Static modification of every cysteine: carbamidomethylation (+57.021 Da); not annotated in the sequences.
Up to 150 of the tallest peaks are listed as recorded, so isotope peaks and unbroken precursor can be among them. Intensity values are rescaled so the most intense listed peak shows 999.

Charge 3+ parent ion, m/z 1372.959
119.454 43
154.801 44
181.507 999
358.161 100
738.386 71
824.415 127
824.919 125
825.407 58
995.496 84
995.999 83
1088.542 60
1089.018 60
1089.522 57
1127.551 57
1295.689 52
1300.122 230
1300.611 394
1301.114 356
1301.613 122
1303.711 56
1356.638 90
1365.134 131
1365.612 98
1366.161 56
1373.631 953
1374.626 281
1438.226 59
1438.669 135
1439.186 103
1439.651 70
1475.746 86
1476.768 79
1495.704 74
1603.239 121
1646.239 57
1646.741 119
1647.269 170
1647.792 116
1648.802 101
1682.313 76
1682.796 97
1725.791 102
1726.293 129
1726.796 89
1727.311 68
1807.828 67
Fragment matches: {"1303.711": "y11", "1475.746": "y13 +GD", "738.386": "y13++", "1647.792": "y15 +GD", "824.415": "y15++", "995.496": "y19++", "1300.122": "y24++", "1646.239": "y30++", "358.161": "b3 +LED", "824.919": "y15++ iso1", "995.999": "y19++ iso1", "1646.741": "y30++ iso1", "1648.802": "y15 iso1"}
Assignment: LEDFYSASSELFEPYYGEGGIDGDGDITRPENISAFR
Estimated confidence: tentative, 60%
Precursor neutral mass: 4115.855 Da

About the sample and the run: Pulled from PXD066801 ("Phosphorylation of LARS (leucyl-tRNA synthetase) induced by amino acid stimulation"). Sample species: Homo sapiens. The study asks which post-translational modifications leucyl-tRNA synthetase (LARS) acquires when cells are stimulated with amino acids, linked to its lysosomal, mTORC1-activating role. FLAG-tagged LARS expressed in HEK293T cells was affinity-purified after 24 h amino acid starvation or after 1 h amino acid restimulation, and the LARS gel band was analysed for phosphorylation. Conditions of this sample: strain: HEK293T; material: cells; genotype: overexpression of FLAG-tagged LARS; extract: anti-FLAG affinity purification, in-gel digest of LARS band. For digestion, trypsin was used. Acquisition was done on Orbitrap Eclipse.